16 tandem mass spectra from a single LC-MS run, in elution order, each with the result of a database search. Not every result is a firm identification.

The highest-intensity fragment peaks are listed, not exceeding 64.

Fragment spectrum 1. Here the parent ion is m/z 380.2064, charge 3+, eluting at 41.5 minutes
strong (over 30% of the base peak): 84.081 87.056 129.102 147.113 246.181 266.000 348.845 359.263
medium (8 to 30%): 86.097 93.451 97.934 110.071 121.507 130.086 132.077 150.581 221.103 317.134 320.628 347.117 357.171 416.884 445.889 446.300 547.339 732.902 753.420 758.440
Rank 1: NQHPNTSLVK picked at isotope +1 (prob. 99%)
Ions assigned: imm. K-NH3 84.081, imm. L/I 86.097, a1 87.056, imm. H 110.071, y1-H2O 129.102, y1-NH3 130.086, y1 147.113, y2 246.181, y3 359.263, y4 446.300, y5 547.339, y7 758.440

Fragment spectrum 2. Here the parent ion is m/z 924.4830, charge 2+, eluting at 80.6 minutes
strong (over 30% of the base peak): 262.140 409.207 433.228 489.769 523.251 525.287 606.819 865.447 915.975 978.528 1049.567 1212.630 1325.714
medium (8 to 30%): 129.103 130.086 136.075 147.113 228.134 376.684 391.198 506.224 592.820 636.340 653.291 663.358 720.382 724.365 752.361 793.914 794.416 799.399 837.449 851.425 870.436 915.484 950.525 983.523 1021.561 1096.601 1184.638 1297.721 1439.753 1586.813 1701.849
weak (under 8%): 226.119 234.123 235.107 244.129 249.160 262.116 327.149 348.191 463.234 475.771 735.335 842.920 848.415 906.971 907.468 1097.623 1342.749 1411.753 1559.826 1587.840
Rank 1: RAC(+57.02)QHVILAYLNFDK (prob. 99%)
Ions assigned: y1-H2O 129.103, y1-NH3 130.086, imm. Y 136.075, y1 147.113, LN internal 228.134, NF-CO internal 234.123, AY internal 235.107, y2-H2O 244.129, NF internal 262.116, y2 262.140, LAY internal 348.191, y3-H2O 391.198, y3 409.207, b7++ 433.228, b8++ 489.769, y4-NH3 506.224, y4 523.251, b9++ 525.287, b10++ 606.819, y5 636.340, b5 653.291, b11++ 663.358, b12++ 720.382, a6 724.365, b6-NH3 735.335, b6 752.361, b13++ 793.914, b13++ 13C 794.416, y6 799.399, a7 837.449, b14-NH3++ 842.920, b7-NH3 848.415, b14++ 851.425, b7 865.447, y7 870.436, prec-H2O++ 915.484, prec-NH3++ 915.975, b8 978.528, y8 983.523, b9 1049.567, y9 1096.601, a10 1184.638, b10 1212.630, a11 1297.721, b11 1325.714, a12 1411.753, b12 1439.753, b13 1586.813, b14 1701.849

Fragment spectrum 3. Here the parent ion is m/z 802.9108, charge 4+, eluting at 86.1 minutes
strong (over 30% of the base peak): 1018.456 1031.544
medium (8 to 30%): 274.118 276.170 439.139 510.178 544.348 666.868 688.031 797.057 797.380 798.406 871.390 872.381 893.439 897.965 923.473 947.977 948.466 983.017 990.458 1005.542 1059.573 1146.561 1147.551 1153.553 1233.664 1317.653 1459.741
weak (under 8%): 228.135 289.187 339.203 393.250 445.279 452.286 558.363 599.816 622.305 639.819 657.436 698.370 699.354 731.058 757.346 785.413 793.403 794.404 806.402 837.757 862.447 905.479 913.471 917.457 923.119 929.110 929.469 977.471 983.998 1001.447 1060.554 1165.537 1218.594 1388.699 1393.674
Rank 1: IREDNENFKPGLAIVQIGDREDSTSYIK picked at isotope +1 (prob. 90%)
Ions assigned: VQ internal 228.135, FK internal 276.170, PGLA internal 339.203, PGLAI internal 452.286, b10++ 622.305, y19+++ 688.031, y6 698.370, b6 757.346, prec-NH3++++ 798.406, y15++ 862.447, b7 871.390, y16++ 897.965, y18++ 983.017, a8 990.458, b8 1018.456, y19++ 1031.544, b9 1146.561

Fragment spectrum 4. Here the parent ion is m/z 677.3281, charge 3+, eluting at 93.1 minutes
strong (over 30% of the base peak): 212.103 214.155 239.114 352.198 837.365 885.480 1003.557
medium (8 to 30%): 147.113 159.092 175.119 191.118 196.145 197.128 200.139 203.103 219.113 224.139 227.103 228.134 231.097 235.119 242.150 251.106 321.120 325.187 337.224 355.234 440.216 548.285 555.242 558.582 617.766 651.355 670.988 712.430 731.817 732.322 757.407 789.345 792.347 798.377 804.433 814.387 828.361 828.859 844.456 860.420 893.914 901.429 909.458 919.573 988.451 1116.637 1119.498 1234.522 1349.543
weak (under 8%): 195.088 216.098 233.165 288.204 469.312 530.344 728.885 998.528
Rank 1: QIIPNLDDMSSHEEIMR picked at isotope +2 (prob. 99%)
Ions assigned: y1 175.119, a2 214.155, b2-H2O 224.139, b2 242.150, IPN internal 325.187, b3-H2O 337.224, b3 355.234, PNLD internal 440.216, y4 548.285, PNLDD internal 555.242, y14+++ 558.582, y10++ 617.766, prec-NH3+++ 670.988, y12++ 731.817, b13-NH3++ 732.322, y6 814.387, y14-H2O++ 828.361, y14-NH3++ 828.859, y14++ 837.365, y15++ 893.914, y7 901.429, b8 909.458, y8 988.451, y9 1119.498, y10 1234.522, y11 1349.543

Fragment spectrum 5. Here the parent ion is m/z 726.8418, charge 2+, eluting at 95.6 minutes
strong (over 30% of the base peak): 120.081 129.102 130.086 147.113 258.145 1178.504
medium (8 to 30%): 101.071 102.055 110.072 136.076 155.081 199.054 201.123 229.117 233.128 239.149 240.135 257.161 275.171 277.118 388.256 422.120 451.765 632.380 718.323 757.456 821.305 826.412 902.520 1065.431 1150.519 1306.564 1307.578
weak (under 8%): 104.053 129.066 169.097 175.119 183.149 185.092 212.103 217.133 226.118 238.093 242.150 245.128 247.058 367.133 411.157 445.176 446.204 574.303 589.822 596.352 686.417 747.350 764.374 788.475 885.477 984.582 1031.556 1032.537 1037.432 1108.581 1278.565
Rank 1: C(+39.99)MFENRPFLQK (prob. 75%)
Ions assigned: imm. Q 101.071, imm. E 102.055, imm. M 104.053, imm. F 120.081, y1-H2O 129.102, y1-NH3 130.086, y1 147.113, PF-CO internal 217.133, LQ internal 242.150, PF internal 245.128, a2 247.058, y2-H2O 257.161, y2-NH3 258.145, y2 275.171, FE internal 277.118, y3 388.256, b6++ 411.157, b3 422.120, y7++ 451.765, y9++ 589.822, y5 632.380, prec-NH3++ 718.323, y6 788.475, b6 821.305, y7 902.520, y8 1031.556, a8 1037.432, b8 1065.431, a9 1150.519, b9 1178.504, b10 1306.564, b10 13C 1307.578

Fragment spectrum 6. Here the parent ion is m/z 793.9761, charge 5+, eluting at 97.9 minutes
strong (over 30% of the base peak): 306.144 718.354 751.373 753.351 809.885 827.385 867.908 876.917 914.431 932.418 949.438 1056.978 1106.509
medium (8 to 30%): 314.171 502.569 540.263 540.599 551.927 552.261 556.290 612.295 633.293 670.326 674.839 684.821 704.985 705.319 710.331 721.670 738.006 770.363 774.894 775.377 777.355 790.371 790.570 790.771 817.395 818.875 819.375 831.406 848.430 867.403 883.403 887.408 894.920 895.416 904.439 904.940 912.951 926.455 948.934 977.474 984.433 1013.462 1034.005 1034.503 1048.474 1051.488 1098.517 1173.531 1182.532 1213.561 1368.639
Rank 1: TGFIHNFDKYSTQNVVSEYDLHSVMHYSNNAFAK picked at isotope +2 (prob. 99%)
Ions assigned: b3 306.144, y13+++ 502.569, y14+++ 540.263, y14+++ 13C 540.599, b14+++ 551.927, b14+++ 13C 552.261, b5 556.290, b10++ 612.295, b6 670.326, y12++ 684.821, y18+++ 704.985, y18+++ 13C 705.319, y19+++ 738.006, y7 751.373, y13++ 753.351, b13++ 770.363, y14++ 809.885, b7 817.395, b14-NH3++ 818.875, b14-NH3++ 13C 819.375, b14++ 827.385, y15++ 867.403, b15-H2O++ 867.908, b15++ 876.917, y8 914.431, b16++ 926.455, b8 932.418, y16++ 948.934, y16++ 13C 949.438, y17++ 1013.462, b18++ 1034.503, y18-NH3++ 1048.474, y9 1051.488, y18++ 1056.978, y19++ 1106.509, b20++ 1173.531, y10 1182.532, y12 1368.639

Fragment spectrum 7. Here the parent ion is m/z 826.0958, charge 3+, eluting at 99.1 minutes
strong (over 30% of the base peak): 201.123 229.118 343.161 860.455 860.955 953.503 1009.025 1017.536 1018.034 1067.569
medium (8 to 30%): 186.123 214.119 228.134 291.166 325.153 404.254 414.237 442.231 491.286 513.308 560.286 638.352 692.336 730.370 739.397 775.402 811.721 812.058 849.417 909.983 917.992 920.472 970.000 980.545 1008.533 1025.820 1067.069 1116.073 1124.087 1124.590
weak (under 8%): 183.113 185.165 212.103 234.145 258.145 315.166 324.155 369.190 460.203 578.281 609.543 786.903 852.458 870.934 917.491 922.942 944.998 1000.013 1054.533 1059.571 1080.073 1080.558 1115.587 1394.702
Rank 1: DLNVQSVAVRPSNDQLTFSLGSK picked at isotope +1 (prob. 85%)
Ions assigned: NV-CO internal 186.123, a2 201.123, NV internal 214.119, LN internal 228.134, b2 229.118, y2 234.145, SVA internal 258.145, y3 291.166, a3 315.166, b3-H2O 325.153, b3 343.161, y4 404.254, a4 414.237, b4 442.231, y5 491.286, y6 638.352, y7 739.397, y14++ 775.402, y16++ 860.455, y16++ 13C 860.955, y17++ 909.983, y18-NH3++ 944.998, y18++ 953.503, y9 980.545, y19-H2O++ 1008.533, y19-NH3++ 1009.025, y19++ 1017.536, y19++ 13C 1018.034, y20++ 1067.069, y20++ 13C 1067.569, y21-NH3++ 1115.587, y21++ 1124.087, y21++ 13C 1124.590

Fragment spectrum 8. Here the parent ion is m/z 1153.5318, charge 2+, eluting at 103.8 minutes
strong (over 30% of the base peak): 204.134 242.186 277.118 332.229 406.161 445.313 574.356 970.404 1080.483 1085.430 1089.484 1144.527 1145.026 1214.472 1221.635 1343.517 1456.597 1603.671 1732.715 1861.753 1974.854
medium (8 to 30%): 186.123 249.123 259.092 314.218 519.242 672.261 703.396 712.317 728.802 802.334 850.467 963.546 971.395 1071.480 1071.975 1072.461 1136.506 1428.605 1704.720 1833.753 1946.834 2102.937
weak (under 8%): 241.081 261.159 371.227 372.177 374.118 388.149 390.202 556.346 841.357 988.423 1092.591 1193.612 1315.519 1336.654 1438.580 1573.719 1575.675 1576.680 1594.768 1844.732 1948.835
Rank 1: C(+39.99)LANNREEDEEIFEELKGK (prob. 70%)
Ions assigned: y2-H2O 186.123, y2 204.134, EE-H2O internal 241.081, LK internal 242.186, FE-CO internal 249.123, EE internal 259.092, IF internal 261.159, FE internal 277.118, y3-H2O 314.218, y3 332.229, ELK internal 371.227, EEI internal 372.177, EED internal 374.118, FEE-H2O internal 388.149, EIF internal 390.202, FEE internal 406.161, y4 445.313, EEIF internal 519.242, y5-H2O 556.346, y5 574.356, b11++ 672.261, y6 703.396, b6 712.317, b12++ 728.802, b13++ 802.334, b7 841.357, y7 850.467, y8 963.546, b8 970.404, b18-H2O++ 1071.480, b18-NH3++ 1071.975, b18++ 1080.483, b9 1085.430, y9 1092.591, prec-H2O++ 1144.527, prec-NH3++ 1145.026, b10 1214.472, y10 1221.635, a11 1315.519, y11 1336.654, b11 1343.517, a12 1428.605, b12-H2O 1438.580, b12 1456.597, a13 1575.675, a13 13C 1576.680, b13 1603.671, a14 1704.720, b14 1732.715, a15 1833.753, b15-NH3 1844.732, b15 1861.753, a16 1946.834, b16 1974.854, b17 2102.937

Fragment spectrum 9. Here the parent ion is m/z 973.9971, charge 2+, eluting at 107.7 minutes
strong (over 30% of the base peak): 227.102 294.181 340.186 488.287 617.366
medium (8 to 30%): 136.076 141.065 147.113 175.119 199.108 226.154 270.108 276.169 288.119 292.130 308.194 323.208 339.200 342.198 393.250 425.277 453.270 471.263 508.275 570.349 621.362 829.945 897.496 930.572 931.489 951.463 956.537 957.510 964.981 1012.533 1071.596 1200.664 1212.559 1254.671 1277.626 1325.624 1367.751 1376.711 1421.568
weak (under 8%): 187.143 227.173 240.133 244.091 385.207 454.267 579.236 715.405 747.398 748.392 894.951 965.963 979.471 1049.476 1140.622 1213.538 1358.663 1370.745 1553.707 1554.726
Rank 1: GTEYQLNKDYILDVFK picked at isotope +1 (prob. 99%)
Ions assigned: imm. Y 136.076, b2-H2O 141.065, y1 147.113, b3-H2O 270.108, y2-H2O 276.169, b3 288.119, y2 294.181, y3 393.250, y4 508.275, b5 579.236, y5 621.362, y13++ 829.945, y7 897.496, prec-NH3++ 964.981, y8 1012.533, b9 1049.476, y9 1140.622, b10 1212.559, y10 1254.671, b11 1325.624, y11 1367.751

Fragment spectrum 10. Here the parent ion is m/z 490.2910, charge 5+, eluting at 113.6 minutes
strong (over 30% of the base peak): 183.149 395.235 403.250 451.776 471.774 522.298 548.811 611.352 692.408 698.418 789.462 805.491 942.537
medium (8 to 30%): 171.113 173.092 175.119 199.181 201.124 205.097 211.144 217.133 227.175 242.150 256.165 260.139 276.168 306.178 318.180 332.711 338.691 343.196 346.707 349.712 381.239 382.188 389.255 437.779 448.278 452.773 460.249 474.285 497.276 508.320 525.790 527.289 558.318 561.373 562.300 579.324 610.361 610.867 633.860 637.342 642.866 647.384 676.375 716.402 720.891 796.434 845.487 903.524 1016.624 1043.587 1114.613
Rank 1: KHEAIILPLFGIATPFHISTIK picked at isotope +1 (prob. 99%)
Ions assigned: GI internal 171.113, AT internal 173.092, LP-CO internal 183.149, II-CO internal 199.181, IS internal 201.124, FG internal 205.097, LP internal 211.144, II internal 227.175, GIA internal 242.150, LFG internal 318.180, GIAT internal 343.196, b6++ 346.707, y6++ 349.712, PFH internal 382.188, b7++ 403.250, y4 448.278, b8++ 451.776, y8++ 471.774, b9++ 508.320, y9++ 522.298, y10-H2O++ 548.811, b5-NH3 562.300, b5 579.324, b11++ 610.361, b11++ 13C 610.867, y12-H2O++ 633.860, y12++ 642.866, b6 692.408, y6 698.418, y13++ 716.402, b7 805.491, y7 845.487, y8 942.537, y9 1043.587, y10 1114.613

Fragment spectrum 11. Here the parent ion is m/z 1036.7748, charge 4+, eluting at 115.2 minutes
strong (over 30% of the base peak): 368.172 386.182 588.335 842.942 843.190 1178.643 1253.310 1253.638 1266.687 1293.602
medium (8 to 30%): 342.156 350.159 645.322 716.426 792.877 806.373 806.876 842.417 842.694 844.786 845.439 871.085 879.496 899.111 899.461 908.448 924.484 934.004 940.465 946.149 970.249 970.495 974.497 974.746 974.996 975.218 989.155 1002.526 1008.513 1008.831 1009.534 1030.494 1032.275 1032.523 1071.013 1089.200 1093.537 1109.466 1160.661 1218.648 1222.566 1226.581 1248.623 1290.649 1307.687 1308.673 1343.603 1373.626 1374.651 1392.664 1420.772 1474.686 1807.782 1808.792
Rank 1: FTHPGDYLVVEDTHPGIYVHAGFGLLEGLEYKPVGTSK picked at isotope +1 (prob. 90%)
Ions assigned: b3-H2O 368.172, b3 386.182, y6 588.335, PGDYLV internal 645.322, y7 716.426, b14++ 806.373, b14++ 13C 806.876, y24+++ 844.786, y8 879.496, b25+++ 908.448, y18-H2O++ 924.484, b26+++ 946.149, y36++++ 974.497, y36++++ 13C 974.746, y36++++ 13C2 974.996, b27+++ 989.155, b9 1030.494, prec-NH3++++ 1032.275, prec-NH3++++ 13C 1032.523, b19++ 1071.013, y11 1178.643, y35+++ 1253.310, y35+++ 13C 1253.638, y24++ 1266.687, y12-NH3 1290.649, y12 1307.687, b12 1373.626, y13 1420.772, b13 1474.686

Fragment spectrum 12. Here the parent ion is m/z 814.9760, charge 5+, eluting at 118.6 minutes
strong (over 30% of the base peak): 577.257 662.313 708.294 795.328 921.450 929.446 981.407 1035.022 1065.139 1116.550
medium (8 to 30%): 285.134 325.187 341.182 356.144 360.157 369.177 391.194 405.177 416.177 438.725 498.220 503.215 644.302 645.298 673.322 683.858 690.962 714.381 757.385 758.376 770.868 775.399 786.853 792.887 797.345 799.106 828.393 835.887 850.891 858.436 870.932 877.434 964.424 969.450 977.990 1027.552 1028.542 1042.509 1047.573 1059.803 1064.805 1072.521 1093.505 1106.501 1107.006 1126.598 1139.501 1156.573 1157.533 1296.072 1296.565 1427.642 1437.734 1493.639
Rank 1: FQETGVITPEEFVAAGDHLVHHC(+57.02)PTWQWSMGEESR picked at isotope +3 (prob. 90%)
Ions assigned: PEE internal 356.144, y3 391.194, b3 405.177, QETG internal 416.177, y4-NH3 503.215, y5 577.257, b6-H2O 644.302, b6 662.313, PEEFVA internal 673.322, y6 708.294, b7-H2O 757.385, b7-NH3 758.376, b7 775.399, y7 795.328, b8-H2O 858.436, y8 981.407, y27+++ 1064.805, y27+++ 13C 1065.139, y22++ 1296.072, y22++ 13C 1296.565, y12 1493.639

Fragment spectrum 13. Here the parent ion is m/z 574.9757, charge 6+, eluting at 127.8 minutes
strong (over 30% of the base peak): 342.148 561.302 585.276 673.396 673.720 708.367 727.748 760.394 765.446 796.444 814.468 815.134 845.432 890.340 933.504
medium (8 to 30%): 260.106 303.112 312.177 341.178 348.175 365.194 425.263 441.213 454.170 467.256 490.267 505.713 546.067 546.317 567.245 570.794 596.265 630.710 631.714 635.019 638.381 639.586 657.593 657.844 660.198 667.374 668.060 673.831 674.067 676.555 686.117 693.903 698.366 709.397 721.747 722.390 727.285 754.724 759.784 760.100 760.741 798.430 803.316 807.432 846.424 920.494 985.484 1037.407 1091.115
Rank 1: LSNDHIC(+57.02)YFLYQILRGLKYIHSANVLHR picked at isotope +1 (prob. 90%)
Ions assigned: y2 312.177, y3 425.263, SNDH internal 454.170, y8++ 467.256, b5 567.245, y16+++ 630.710, y5 638.381, y17+++ 673.396, y6 709.397, y18+++ 727.748, y19+++ 765.446, y7 796.444, y20+++ 814.468, y8 933.504, y18++ 1091.115

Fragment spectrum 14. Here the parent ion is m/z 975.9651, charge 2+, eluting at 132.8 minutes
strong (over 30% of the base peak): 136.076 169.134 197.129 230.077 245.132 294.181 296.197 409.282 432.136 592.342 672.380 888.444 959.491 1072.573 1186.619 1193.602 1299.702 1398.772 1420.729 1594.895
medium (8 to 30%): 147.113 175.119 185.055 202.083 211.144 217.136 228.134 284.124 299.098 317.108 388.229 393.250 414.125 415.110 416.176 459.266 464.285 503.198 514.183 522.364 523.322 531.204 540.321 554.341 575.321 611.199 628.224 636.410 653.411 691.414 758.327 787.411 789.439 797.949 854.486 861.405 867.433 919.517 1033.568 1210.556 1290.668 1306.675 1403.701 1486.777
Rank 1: NN(+0.98)SDVNLC(+57.02)NDLVQAVFK (prob. 90%) or N(+0.98)NSDVNLC(+57.02)NDLVQAVFK (prob. 10%)
Same sequence; the site is what is uncertain.
Ions assigned (top candidate): y1 147.113, a2 202.083, b2 230.077, y2 294.181, b3-H2O 299.098, b3 317.108, y3 393.250, b4-H2O 414.125, b4-NH3 415.110, SDVN internal 416.176, b4 432.136, y4 464.285, b5-NH3 514.183, b5 531.204, y5-NH3 575.321, y5 592.342, b6-NH3 628.224, y6 691.414, b7 758.327, y8 919.517, y9 1033.568, y10 1193.602, y11 1306.675, y12-NH3 1403.701, y12 1420.729

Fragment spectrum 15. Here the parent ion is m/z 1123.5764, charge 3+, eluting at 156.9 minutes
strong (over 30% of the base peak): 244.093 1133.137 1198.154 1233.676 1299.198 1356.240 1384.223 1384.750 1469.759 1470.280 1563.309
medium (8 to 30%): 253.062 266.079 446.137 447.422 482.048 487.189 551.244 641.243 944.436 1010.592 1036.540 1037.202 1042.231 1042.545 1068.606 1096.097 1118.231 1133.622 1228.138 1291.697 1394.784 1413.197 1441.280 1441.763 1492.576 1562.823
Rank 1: DQWGN(+0.98)GLMAMEDALALEKEILSSLQALHRK (prob. 65%) or DQWGNGLMAMEDALALEKEILSSLQALHRK picked at isotope +1 (prob. 25%)
Deamidation and a 13C precursor both add about 1 Da.
Ions assigned (top candidate): b2 244.093, b4 487.189, b6-H2O 641.243, y18++ 1010.592, y28+++ 1042.545, y21++ 1198.154, y22++ 1233.676, y23++ 1299.198, y25++ 1384.223, y12 1394.784, y26++ 1441.763, y27++ 1470.280, y28++ 1563.309

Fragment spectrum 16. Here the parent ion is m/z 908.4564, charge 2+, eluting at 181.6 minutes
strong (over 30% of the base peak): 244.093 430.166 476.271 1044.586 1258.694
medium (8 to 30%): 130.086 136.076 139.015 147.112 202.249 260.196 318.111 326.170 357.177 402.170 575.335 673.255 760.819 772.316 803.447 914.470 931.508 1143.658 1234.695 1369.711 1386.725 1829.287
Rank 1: no confident match

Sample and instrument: The sample material stems from Nematostella vectensis. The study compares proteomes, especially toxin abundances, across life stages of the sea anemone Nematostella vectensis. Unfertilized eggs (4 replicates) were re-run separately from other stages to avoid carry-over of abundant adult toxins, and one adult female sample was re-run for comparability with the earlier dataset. The protein sample was treated with trypsin for digestion. Spectra were acquired by HCD fragmentation; the instrument was Q Exactive.